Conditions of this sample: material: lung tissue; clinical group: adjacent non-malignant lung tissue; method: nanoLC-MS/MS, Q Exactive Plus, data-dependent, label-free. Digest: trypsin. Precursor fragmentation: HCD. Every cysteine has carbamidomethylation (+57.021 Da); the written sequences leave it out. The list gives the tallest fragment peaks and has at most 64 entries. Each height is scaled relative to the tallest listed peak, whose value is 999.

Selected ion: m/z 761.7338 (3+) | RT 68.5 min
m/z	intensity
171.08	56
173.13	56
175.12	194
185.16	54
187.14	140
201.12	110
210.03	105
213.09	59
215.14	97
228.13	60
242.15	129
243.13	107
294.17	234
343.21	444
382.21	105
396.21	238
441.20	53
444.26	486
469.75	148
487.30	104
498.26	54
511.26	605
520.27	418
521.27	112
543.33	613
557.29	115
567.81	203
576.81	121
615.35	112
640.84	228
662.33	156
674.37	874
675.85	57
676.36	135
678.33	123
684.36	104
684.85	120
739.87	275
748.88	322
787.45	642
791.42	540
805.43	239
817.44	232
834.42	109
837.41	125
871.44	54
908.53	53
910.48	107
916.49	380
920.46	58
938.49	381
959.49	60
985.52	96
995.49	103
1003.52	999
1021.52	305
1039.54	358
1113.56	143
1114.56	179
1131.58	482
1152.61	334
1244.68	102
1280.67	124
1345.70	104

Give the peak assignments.
175.12 -> y1 +R, 343.21 -> y3 +PA, 444.26 -> y4 +T, 543.33 -> y5 +V, 674.37 -> y6 +M, 787.45 -> y7 +L, 916.49 -> y8 +E, 1003.52 -> y9 +S, 1131.58 -> y10 +Q, 1244.68 -> y11 +L, 1345.70 -> y12 +T, 294.17 -> b2 +RH, 678.33 -> b6, 791.42 -> b7 +L, 396.21 -> b7(2+), 938.49 -> b8 +F, 469.75 -> b8(2+), 1039.54 -> b9 +T, 1152.61 -> b10 +L, 576.81 -> b10(2+), 1280.67 -> b11 +Q, 640.84 -> b11(2+), 684.36 -> b12(2+) +S, 748.88 -> b13(2+) +E, 805.43 -> b14(2+) +L, 985.52 -> y9-18, 1113.56 -> y10-18, 1114.56 -> y10-17, 557.29 -> y10-18(2+), 1021.52 -> b9-18, 511.26 -> b9-18(2+), 567.81 -> b10-18(2+), 675.85 -> b12-17(2+), 739.87 -> b13-18(2+), 173.13 -> int VT-28, 187.14 -> int TL-28, 201.12 -> int VT, 215.14 -> int TL, 242.15 -> int LQ, 243.13 -> int EL, 498.26 -> int PETGL, 684.85 -> b12(2+) isotope

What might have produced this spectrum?
RHPETGLFTLQSELMVTPAR
Certainty: very high
Next best: none found

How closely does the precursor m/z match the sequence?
-2.0 ppm, based on a calculated m/z of 761.7353.

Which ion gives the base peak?
m/z 1003.52 is due to y9, that is, the last 9 residues (SELMVTPAR), charge 1+.